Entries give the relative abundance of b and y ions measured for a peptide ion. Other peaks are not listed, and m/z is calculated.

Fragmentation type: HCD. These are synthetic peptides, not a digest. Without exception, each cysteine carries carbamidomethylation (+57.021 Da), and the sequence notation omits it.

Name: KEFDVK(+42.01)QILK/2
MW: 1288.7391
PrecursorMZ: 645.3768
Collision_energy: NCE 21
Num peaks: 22
147.1128 28 y1
258.1448 12 b2
260.1969 24 y2
373.2809 6 y3
405.2133 11 b3
459.2400 6 b7++
501.3395 12 y4
515.7820 17 b8++
516.8080 5 y8++
520.2402 39 b4
572.3240 11 b9++
581.3293 10 y9++
619.3086 19 b5
671.4450 34 y5
770.5134 44 y6
789.4141 14 b6
885.5404 21 y7
917.4727 11 b7
1030.5568 30 b8
1032.6088 78 y8
1143.6409 38 b9
1161.6514 100 y9

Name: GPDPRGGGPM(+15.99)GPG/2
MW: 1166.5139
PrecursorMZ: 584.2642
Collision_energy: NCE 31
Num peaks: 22
155.0815 56 b2
173.0921 100 y2
230.1135 86 y3
270.1085 25 b3
377.1489 5 y4
396.1934 9 b9++
449.7136 18 y10++
469.7111 17 b10++
474.2017 10 y5
498.2218 20 b11++
523.2623 4 b5
531.2231 5 y6
546.7482 6 b12++
555.7535 6 y12++
580.2838 4 b6
637.3052 3 b7
645.2661 3 y8
694.3267 16 b8
791.3795 3 b9
898.4200 30 y10
938.4149 62 b10
995.4363 46 b11

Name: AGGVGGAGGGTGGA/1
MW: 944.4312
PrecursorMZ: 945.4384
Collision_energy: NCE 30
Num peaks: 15
186.0873 38 b3
285.1557 33 b4
342.1772 52 b5
362.1670 60 y5
399.1987 44 b6
419.1885 67 y6
470.2358 48 b7
476.2100 100 y7
527.2573 70 b8
584.2787 65 b9
604.2686 90 y9
661.2900 87 y10
742.3478 59 b11
799.3693 87 b12
817.3799 54 y12

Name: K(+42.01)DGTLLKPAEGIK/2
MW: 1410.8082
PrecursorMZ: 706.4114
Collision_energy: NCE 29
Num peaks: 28
147.1128 25 y1
260.1969 4 y2
286.1397 28 b2
317.2183 26 y3
343.1612 11 b3
444.2089 18 b4
446.2609 6 y4
484.8106 4 y9++
517.2980 6 y5
535.3344 3 y10++
557.2930 13 b5
563.8452 82 y11++
576.8166 7 b11++
614.3508 100 y6
621.3586 17 y12++
670.3770 17 b6
742.4457 57 y7
798.4720 8 b7
855.5298 52 y8
895.5247 1 b8
966.5618 4 b9
968.6139 34 y9
1069.6616 10 y10
1095.6045 13 b10
1126.6830 29 y11
1152.6259 13 b11
1241.7100 17 y12
1265.7100 15 b12

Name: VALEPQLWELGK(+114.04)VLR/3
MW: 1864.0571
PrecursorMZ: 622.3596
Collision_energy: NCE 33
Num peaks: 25
171.1128 37 b2
175.1190 11 y1
284.1969 17 b3
288.2030 9 y2
315.2083 2 y4++
343.7190 3 y5++
387.2714 10 y3
400.2610 3 y6++
413.2395 11 b4
557.8220 4 y8++
629.4093 7 y4
638.3508 6 b6
678.3933 3 y10++
686.4308 53 y5
726.9197 100 y11++
751.4349 6 b7
791.4410 3 y12++
799.5148 41 y6
928.5574 46 y7
937.5142 2 b8
1066.5568 5 b9
1114.6367 51 y8
1227.7208 29 y9
1355.7794 4 y10
1452.8322 6 y11

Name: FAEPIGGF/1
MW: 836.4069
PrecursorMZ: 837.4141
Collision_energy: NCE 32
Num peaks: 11
166.0863 7 y1
219.1128 23 b2
223.1077 3 y2
280.1292 11 y3
348.1554 11 b3
393.2133 11 y4
445.2082 13 b4
490.2660 100 y5
558.2922 6 b5
615.3137 4 b6
672.3351 4 b7

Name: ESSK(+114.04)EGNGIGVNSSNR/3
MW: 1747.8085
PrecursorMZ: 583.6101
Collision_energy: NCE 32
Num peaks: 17
175.1190 3 y1
217.0819 2 b2
289.1619 1 y2
376.1939 7 y3
463.2259 16 y4
546.2518 1 b4
577.2689 54 y5
675.2944 1 b5
676.3373 12 y6
687.3182 2 b13++
723.3582 1 y13++
733.3588 100 y7
846.4428 3 y8
903.3802 5 b8
1073.4858 2 b10
1074.5287 2 y11
1203.5713 1 y12

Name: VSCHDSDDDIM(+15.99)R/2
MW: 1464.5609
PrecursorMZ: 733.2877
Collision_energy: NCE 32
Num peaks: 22
175.1190 28 y1
187.1077 8 b2
322.1544 7 y2
347.1384 6 b3
435.2384 36 y3
484.1973 24 b4
550.2654 24 y4
560.2222 100 y9++
599.2242 56 b5
640.2375 75 y10++
665.2923 24 y5
683.7535 88 y11++
686.2562 10 b6
780.3193 12 y6
801.2832 18 b7
867.3513 53 y7
916.3101 16 b8
982.3782 77 y8
1031.3370 28 b9
1119.4371 33 y9
1144.4211 8 b10
1279.4678 6 y10

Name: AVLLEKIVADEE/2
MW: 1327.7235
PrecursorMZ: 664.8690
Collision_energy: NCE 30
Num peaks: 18
148.0604 70 y1
171.1128 94 b2
277.1030 28 y2
284.1969 100 b3
392.1300 16 y3
397.2809 15 b4
463.1671 22 y4
526.3235 24 b5
654.4185 20 b6
767.5026 60 b7
803.4146 23 y7
866.5710 45 b8
932.4571 54 y8
937.6081 14 b9
1045.5411 52 y9
1052.6350 26 b10
1158.6252 36 y10
1181.6776 7 b11

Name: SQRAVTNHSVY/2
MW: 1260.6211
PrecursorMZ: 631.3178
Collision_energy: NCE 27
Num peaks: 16
182.0812 3 y1
281.1496 3 y2
368.1816 1 y3
372.1990 1 b3
447.7307 33 b8++
491.2467 100 b9++
505.2405 5 y4
523.7725 2 y9++
540.7809 54 b10++
542.3045 5 b5
619.2834 2 y5
643.3522 4 b6
720.3311 3 y6
757.3951 17 b7
894.4540 10 b8
981.4861 3 b9

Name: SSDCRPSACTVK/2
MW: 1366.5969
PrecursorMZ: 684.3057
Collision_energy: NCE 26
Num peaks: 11
147.1128 17 y1
246.1812 12 y2
539.7603 100 y9++
561.7188 10 b10++
597.2737 9 y10++
606.2300 5 b5
762.3815 4 y7
861.3519 6 b8
1021.3826 3 b9
1122.4303 17 b10
1221.4987 24 b11

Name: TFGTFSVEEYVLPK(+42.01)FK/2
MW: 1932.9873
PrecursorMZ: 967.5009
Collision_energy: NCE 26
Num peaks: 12
249.1234 17 b2
306.1448 5 b3
561.3395 100 y4
674.4236 36 y5
773.4920 8 y6
936.5553 17 y7
1065.5979 25 y8
1194.6405 49 y9
1293.7089 23 y10
1380.7410 36 y11
1527.8093 23 y12
1685.8785 9 y14